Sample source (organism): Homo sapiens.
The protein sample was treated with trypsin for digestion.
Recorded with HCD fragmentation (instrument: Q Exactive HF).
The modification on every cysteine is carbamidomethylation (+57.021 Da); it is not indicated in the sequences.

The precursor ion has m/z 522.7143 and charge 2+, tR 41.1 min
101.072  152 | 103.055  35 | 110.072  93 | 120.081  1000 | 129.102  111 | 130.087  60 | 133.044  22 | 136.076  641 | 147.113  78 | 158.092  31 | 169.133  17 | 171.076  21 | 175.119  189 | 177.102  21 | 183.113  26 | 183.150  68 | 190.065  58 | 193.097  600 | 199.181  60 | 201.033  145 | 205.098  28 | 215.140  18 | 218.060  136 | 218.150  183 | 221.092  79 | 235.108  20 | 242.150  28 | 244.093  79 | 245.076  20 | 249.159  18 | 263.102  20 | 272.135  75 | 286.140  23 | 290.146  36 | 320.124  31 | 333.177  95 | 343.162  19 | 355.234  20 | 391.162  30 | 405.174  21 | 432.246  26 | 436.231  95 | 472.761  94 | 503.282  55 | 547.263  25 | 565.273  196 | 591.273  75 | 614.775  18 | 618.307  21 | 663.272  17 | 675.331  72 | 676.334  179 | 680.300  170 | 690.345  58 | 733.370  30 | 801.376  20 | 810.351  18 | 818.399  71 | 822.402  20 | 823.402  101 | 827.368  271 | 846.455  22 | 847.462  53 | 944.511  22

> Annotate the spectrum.
mz,ion
175.119,y1
436.231,y3
565.273,y4
680.300,y5
827.368,y6
218.060,b2
158.092,y1-NH3
272.135,y2-NH3
547.263,y4-H2O
663.272,y5-NH3
190.065,a2
391.162,internal EFN
120.081,imm(F)
133.044,imm(C(cam))

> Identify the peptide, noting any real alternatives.
  GCFDEFNR - near certain, 99%

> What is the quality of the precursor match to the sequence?
From the calculated m/z, 522.7138, an error of +0.9 ppm follows.